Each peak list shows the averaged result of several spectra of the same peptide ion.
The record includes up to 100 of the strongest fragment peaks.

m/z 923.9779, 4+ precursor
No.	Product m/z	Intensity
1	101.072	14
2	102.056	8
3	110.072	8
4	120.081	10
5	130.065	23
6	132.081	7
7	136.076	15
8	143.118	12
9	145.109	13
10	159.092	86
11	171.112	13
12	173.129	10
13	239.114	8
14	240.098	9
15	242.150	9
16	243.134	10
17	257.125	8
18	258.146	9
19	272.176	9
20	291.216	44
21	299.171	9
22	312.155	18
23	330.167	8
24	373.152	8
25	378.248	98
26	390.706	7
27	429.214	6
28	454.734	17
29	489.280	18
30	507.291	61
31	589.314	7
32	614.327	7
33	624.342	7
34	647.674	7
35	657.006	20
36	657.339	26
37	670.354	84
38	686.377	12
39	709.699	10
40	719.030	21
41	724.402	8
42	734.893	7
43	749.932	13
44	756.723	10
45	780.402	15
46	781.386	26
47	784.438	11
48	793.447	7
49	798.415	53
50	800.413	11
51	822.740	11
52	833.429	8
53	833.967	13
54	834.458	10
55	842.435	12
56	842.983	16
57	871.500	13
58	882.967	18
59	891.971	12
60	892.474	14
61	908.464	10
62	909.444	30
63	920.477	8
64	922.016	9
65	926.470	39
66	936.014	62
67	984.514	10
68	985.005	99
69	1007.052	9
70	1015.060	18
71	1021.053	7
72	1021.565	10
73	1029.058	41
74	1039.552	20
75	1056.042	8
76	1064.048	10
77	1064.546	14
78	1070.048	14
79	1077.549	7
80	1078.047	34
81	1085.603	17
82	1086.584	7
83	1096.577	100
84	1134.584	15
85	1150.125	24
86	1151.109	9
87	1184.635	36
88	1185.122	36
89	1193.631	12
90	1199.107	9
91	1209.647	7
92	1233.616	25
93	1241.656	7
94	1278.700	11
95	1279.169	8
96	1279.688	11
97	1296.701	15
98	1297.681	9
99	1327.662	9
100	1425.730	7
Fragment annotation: 291.216 -> y1 | 378.248 -> y2 | 507.291 -> y3 | 670.354 -> y4 | 798.415 -> y5 | 926.470 -> y6 | 1039.552 -> y7 | 1096.577 -> y8 | 1209.647 -> y9 | 1296.701 -> y10 | 1425.730 -> y11 | 734.893 -> b10(2+) | 842.435 -> b12(2+) | 891.971 -> b13(2+) | 920.477 -> b14(2+) | 985.005 -> b15(2+) | 657.006 -> b15(3+) | 1078.047 -> b16(2+) | 719.030 -> b16(3+) | 1134.584 -> b17(2+) | 756.723 -> b17(3+) | 1199.107 -> b18(2+) | 1327.662 -> b21(2+) | 489.280 -> y3-H2O | 780.402 -> y5-H2O | 781.386 -> y5-NH3 | 390.706 -> y5-H2O(2+) | 908.464 -> y6-H2O | 909.444 -> y6-NH3 | 454.734 -> y6-H2O(2+) | 749.932 -> b11-H3PO4(2+) | 793.447 -> b12-H3PO4(2+) | 833.429 -> b12-H2O(2+) | 842.983 -> b13-H3PO4(2+) | 882.967 -> b13-H2O(2+) | 936.014 -> b15-H3PO4(2+) | 1029.058 -> b16-H3PO4(2+) | 1085.603 -> b17-H3PO4(2+) | 1150.125 -> b18-H3PO4(2+) | 1193.631 -> b19-H3PO4(2+) | 1233.616 -> b19-H2O(2+) | 143.118 -> int IG-CO | 171.112 -> int IG | 242.150 -> int LQ | 243.134 -> int LE | 257.125 -> int QQ | 258.146 -> int SIG | 299.171 -> int GLQ | 312.155 -> int LES-H2O | 330.167 -> int LES | 373.152 -> int GEW | 429.214 -> int EWL | 101.072 -> imm Q | 102.056 -> imm E | 136.076 -> imm Y | 159.092 -> imm W | 145.109 -> whole tag | 657.339 -> b15(3+) 13C | 892.474 -> b13(2+) 13C
Proposed peptides:
1) [iTRAQ4plex]-QK[iTRAQ4plex]IS[Phospho]GSRTLEQSVGEWLESIGLQQYESK[iTRAQ4plex] | low
2) [iTRAQ4plex]-QK[iTRAQ4plex]ISGSRT[Phospho]LEQSVGEWLESIGLQQYESK[iTRAQ4plex] | very low
3) [iTRAQ4plex]-QK[iTRAQ4plex]ISGS[Phospho]RTLEQSVGEWLESIGLQQYESK[iTRAQ4plex] | very low

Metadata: Organism(s): Mus musculus. The peptide ions were fragmented by HCD.